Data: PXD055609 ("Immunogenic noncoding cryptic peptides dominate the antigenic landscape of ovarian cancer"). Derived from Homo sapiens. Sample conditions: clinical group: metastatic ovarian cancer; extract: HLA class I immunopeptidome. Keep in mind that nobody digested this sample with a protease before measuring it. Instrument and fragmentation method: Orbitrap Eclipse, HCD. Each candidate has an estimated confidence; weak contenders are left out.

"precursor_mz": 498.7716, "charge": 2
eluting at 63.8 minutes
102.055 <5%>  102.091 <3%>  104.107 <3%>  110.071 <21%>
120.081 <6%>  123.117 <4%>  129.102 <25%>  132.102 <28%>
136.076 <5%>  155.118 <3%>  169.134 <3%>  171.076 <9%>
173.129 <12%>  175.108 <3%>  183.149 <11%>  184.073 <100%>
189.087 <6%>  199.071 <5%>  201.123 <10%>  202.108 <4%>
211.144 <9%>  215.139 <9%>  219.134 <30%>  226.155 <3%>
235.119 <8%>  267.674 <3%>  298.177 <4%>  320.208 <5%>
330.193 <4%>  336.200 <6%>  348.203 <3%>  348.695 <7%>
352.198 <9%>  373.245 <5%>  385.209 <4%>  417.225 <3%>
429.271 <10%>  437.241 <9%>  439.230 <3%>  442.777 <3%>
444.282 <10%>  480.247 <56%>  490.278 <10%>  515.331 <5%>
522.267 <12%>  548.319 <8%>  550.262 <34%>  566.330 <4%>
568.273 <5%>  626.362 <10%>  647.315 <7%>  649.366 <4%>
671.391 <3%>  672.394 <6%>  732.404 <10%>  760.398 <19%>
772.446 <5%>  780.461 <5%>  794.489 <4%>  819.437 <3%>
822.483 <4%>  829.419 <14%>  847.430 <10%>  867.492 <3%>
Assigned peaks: 102.06 a1, 110.07 imm H, 132.10 y1, 189.09 a2, 199.07 b2-H2O, 201.12 y2-H2O, 219.13 y2, 298.18 PLS internal, 348.20 IHP internal, 352.20 TIH internal, 429.27 y4, 439.23 STIH internal, 548.32 y5-H2O, 550.26 b5-H2O, 566.33 y5, 568.27 b5, 647.32 b6-H2O, 760.40 b7-H2O, 780.46 y7, 847.43 b8-H2O, 867.49 y8
Match: ESTIHPLSL
ID confidence: very high
Other candidates: none in contention
Modifications: none
Formula: C44H73N11O15
Theoretical neutral mass: 995.5288 Da
Error: -0.1 ppm
Share of listed intensity explained: 35%
Backbone bonds with an ion: 6 of 8
Measured neutral mass: 995.529 Da